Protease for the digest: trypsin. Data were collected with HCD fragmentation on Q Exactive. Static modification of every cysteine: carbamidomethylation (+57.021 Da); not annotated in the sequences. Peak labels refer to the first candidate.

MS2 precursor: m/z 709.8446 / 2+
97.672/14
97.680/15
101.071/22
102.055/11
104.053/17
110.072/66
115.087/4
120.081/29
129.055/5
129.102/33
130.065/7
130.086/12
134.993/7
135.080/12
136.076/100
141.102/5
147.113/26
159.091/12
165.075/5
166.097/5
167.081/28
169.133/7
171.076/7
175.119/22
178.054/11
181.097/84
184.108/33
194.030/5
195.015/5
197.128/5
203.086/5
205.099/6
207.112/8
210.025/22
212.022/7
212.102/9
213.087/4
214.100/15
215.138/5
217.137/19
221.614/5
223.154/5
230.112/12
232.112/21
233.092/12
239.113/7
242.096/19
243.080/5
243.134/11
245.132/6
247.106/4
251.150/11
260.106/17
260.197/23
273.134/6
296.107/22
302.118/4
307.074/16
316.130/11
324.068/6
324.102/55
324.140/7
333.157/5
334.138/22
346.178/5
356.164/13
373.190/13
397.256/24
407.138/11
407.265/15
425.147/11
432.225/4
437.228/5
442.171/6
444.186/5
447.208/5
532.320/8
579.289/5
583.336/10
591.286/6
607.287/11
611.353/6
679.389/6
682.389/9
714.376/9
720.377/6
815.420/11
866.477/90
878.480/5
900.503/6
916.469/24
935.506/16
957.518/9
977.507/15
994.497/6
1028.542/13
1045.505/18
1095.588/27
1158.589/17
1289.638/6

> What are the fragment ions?
y1 (147.113), y2 (260.197), y3 (407.265), y5 (611.353), y6 (682.389), y8 (866.477), y10 (1095.588), b2 (324.102), b3 (425.147), y1-H2O (129.102), y1-NH3 (130.086), y9-NH3 (977.507), b3-H2O (407.138), a2 (296.107), int(PSAGFF) (607.287), immonium Q (101.071), immonium F (120.081), immonium Y (136.076)

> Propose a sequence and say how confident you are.
YCTQPSAGFFIK
Certainty: 99%
Next best: none
Likely interfering peptide: QMLETTMWHLK, charge 2, m/z 709.35; its peaks: b2 (260.106), b3 (373.190), y3 (397.256), y4 (583.336), y5 (714.376), y6 (815.420), y7 (916.469), y10 (1289.638)